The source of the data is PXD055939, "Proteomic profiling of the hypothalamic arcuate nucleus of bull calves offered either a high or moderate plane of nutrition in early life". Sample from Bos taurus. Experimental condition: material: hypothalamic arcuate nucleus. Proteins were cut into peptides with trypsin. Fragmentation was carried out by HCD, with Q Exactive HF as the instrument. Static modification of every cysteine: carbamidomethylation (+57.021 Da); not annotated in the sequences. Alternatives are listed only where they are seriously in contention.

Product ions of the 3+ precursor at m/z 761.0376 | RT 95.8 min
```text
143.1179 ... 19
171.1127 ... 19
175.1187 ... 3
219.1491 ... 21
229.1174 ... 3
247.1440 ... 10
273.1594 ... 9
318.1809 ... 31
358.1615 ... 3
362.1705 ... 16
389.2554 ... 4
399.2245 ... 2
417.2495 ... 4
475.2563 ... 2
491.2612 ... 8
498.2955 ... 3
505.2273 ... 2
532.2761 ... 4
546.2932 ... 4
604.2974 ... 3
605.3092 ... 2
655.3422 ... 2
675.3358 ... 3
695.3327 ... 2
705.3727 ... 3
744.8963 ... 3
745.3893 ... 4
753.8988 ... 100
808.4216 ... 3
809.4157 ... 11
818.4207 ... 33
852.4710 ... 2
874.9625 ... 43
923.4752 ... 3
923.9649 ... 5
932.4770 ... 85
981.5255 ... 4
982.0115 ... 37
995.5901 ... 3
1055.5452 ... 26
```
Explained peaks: y1 +R at 175.1187, y5 at 695.3327, y6 +L at 808.4216
Rank 1: SVAHLFADETSSEVLDELYR
Reliability: 60%
Measured neutral mass: 2280.091 Da